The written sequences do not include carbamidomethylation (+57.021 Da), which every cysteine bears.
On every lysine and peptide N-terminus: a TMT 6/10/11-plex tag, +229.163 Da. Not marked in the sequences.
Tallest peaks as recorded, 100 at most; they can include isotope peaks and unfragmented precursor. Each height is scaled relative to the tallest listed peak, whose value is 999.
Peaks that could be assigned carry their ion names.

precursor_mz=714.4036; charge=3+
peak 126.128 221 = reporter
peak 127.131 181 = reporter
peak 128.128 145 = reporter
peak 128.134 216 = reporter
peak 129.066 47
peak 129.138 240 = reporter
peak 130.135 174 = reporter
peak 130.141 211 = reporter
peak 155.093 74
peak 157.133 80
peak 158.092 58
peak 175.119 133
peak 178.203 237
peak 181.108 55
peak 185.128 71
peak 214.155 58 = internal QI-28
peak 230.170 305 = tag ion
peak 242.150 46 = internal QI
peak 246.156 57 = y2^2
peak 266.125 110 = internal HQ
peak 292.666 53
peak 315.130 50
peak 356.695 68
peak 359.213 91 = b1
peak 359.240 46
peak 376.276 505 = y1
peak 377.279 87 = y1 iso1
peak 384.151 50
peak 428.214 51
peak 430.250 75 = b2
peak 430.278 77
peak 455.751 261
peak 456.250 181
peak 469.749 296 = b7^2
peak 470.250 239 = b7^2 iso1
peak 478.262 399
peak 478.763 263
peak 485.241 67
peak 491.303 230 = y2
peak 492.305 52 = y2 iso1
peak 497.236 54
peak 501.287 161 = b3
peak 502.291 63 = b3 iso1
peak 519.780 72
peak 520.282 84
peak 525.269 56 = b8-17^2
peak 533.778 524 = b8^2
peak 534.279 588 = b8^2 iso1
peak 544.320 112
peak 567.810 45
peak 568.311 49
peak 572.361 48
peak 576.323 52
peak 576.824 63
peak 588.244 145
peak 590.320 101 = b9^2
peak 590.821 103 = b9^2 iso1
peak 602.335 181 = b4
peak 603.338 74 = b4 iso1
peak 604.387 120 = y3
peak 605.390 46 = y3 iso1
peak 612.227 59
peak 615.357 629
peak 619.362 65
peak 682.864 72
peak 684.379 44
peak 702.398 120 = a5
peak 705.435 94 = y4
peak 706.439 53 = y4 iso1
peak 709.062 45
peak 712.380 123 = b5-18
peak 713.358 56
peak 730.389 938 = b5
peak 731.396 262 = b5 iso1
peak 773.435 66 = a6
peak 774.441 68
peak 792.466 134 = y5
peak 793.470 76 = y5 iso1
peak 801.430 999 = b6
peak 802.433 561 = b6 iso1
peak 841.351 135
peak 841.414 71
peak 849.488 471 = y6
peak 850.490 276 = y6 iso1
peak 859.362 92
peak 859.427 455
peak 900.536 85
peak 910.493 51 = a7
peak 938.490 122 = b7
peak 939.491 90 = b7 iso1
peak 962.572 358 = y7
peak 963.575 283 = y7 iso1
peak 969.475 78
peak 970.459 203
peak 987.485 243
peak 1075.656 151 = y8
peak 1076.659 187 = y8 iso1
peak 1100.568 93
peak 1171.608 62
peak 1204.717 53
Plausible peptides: {"EAATQAHQILGSTIDK": "very high, 99%"}
Modifications: only the fixed ones
Theoretical neutral mass: 2140.1894 Da
Error: -0.2 ppm
Matched intensity: 66%
Bond coverage: 15 of 15
From protein: Glutamine--tRNA ligase (Qars1, Q8BML9)
Residues: 35-50
Species: Mus musculus
Measured neutral mass: 2140.189 Da

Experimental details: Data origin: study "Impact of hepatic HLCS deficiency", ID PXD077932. Organism of origin: Mus musculus. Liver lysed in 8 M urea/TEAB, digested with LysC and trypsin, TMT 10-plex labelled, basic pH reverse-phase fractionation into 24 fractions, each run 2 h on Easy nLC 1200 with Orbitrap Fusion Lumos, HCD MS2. The sample: run type: fraction series; material: liver; genotype: Hlcs floxed; time: 24 h fasted; tmt mix: eGFP-injected control and iCre-injected Hlcs liver knockout; fraction: 5. Protease for the digest: trypsin. These are HCD spectra acquired on Orbitrap Fusion Lumos.